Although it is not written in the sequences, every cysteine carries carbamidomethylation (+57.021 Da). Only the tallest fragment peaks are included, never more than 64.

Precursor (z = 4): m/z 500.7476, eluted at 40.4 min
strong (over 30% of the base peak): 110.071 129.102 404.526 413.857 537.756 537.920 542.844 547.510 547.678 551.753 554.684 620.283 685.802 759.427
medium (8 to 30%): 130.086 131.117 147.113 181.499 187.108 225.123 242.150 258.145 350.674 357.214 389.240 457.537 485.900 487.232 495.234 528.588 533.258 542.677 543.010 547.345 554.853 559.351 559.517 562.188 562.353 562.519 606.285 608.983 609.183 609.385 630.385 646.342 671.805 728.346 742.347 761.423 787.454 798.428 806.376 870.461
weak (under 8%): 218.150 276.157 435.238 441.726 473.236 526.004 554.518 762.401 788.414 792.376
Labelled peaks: y1 +K (147.11), y2 +E (276.16), y3 +L (389.24), y5 +LQ (630.39), y6 +M (761.42), b5²⁺ (350.67), b7²⁺ +IC (487.23), b8²⁺ +E (551.75), b9²⁺ +H (620.28), b9³⁺ (413.86), b10²⁺ +M (685.80), b10³⁺ (457.54), b11²⁺ +L (742.35), b11³⁺ (495.23), b12²⁺ +Q (806.38), b12³⁺ (537.92), y1-H2O (129.10), y1-NH3 (130.09), y2-H2O (258.15), internal-LQ (242.15), imm. H (110.07)
Rank 1: RREEEICEHMLQLEK (high)
PTMs: only the fixed ones | Chemical formula: C82H138N26O28S2 | Calculated monoisotopic mass: 1998.9615 Da | Share of listed intensity explained: 45% | Protein match: Uncharacterized protein (TGME49_265840, S8G7H9) | Species: Toxoplasma gondii | Neutral mass: 1998.961 Da

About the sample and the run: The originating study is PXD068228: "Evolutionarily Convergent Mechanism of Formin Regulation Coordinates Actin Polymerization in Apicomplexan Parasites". The sample is from Toxoplasma gondii ME49. The study asks how formin 1 (FRM1) in Toxoplasma gondii is positioned at the parasite apex and regulated during the switch from intracellular replication to motility. Proteins bound to beads, likely co-purifying with FRM1, were identified by mass spectrometry; this revealed a complex with a protein methyltransferase. The sample: strain: ME49; extract: in-gel tryptic digest. Proteolytic enzyme: trypsin. What were the spectra measured on? Orbitrap Eclipse.